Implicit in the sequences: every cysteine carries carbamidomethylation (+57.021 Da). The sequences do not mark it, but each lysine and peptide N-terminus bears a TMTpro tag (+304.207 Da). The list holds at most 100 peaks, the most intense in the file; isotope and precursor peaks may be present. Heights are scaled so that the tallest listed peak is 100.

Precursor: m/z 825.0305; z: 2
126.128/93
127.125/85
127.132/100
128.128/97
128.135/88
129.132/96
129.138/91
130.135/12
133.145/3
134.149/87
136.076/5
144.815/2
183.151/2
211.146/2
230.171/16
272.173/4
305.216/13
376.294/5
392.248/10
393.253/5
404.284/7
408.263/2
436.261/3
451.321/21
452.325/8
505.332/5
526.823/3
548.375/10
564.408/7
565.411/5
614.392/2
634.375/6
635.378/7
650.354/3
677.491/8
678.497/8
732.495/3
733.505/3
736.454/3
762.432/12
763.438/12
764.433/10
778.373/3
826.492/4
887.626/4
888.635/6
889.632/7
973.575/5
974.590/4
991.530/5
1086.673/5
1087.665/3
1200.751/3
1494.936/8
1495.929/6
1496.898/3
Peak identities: 451.32 -> y1 | 564.41 -> y2 | 677.49 -> y3 | 887.63 -> y5 | 392.25 -> b1 | 505.33 -> b2 | 634.38 -> b3 | 762.43 -> b4 | 305.22 -> cleaved tag | 126.13 -> reporter | 127.13 -> reporter | 127.13 -> reporter | 128.13 -> reporter | 128.14 -> reporter | 129.13 -> reporter | 129.14 -> reporter | 130.14 -> reporter | 133.15 -> reporter | 134.15 -> reporter | 393.25 -> b1 isotope | 452.33 -> y1 isotope | 565.41 -> y2 isotope | 763.44 -> b4 isotope
ID: SIEQPILLK - confident, 99%
Calculated mass: 1648.0420 Da
Precursor mass error: +2.7 ppm
Matched intensity: 84%
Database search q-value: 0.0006
Observed mass: 1648.046 Da
Order not fixed by the main ion series: P5-I6

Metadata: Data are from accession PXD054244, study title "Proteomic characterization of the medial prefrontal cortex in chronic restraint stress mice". Sample origin: Mus musculus. Cleaved with trypsin. Acquisition instrument: Orbitrap Fusion Lumos.